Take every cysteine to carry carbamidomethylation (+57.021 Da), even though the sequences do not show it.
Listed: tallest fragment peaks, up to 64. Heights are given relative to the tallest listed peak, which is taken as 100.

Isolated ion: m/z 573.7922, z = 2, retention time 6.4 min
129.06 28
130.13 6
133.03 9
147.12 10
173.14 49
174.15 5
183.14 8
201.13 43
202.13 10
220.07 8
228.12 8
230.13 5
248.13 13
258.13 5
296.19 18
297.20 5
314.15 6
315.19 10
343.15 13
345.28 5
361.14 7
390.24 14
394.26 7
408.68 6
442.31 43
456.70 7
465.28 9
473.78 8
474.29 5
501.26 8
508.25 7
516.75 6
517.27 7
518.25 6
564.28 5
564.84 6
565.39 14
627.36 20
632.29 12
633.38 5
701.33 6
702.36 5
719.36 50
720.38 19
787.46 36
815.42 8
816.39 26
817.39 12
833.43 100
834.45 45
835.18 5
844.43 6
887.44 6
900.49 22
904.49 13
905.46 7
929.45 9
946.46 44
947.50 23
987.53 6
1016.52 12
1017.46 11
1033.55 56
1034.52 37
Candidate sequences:
* ISINSNQNEK (confidence 99%)
Precursor error: +1.9 ppm; Intensity explained: 66%; Bonds covered: 8 of 9; Protein: Histidine kinase (Nmar_1247, A9A1G4); Measured neutral mass: 1145.570 Da
Peak labels:
m/z 147.12: y(1) +K
m/z 390.24: y(3) +NE
m/z 518.25: y(4) +Q
m/z 632.29: y(5) +N
m/z 719.36: y(6) +S
m/z 833.43: y(7) +N
m/z 946.46: y(8) +I
m/z 473.78: y(8)^2
m/z 1033.55: y(9) +S
m/z 517.27: y(9)^2
m/z 201.13: b(2) +IS
m/z 314.15: b(3) +I
m/z 129.06: y(1)-H2O
m/z 258.13: y(2)-H2O
m/z 501.26: y(4)-NH3
m/z 701.33: y(6)-H2O
m/z 815.42: y(7)-H2O
m/z 816.39: y(7)-NH3
m/z 929.45: y(8)-NH3
m/z 1016.52: y(9)-NH3
m/z 183.14: b(2)-H2O
m/z 296.19: b(3)-H2O
m/z 173.14: a(2)
m/z 564.84: p-H2O^2
m/z 633.38: y(5) 13C
m/z 720.38: y(6) 13C
m/z 817.39: y(7)-NH3 13C
m/z 834.45: y(7) 13C
m/z 947.50: y(8) 13C
m/z 1034.52: y(9) 13C

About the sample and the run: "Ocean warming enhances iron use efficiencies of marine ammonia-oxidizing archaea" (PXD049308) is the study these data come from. Derived from Nitrosopumilus maritimus SCM1. The sample: strain: SCM1; material: whole cells; medium: trace metal clean medium with 1 mM ammonia. Digestion enzyme: trypsin. The measurements were made on Orbitrap Fusion. The fragment scans are low resolution (about ±0.5 m/z).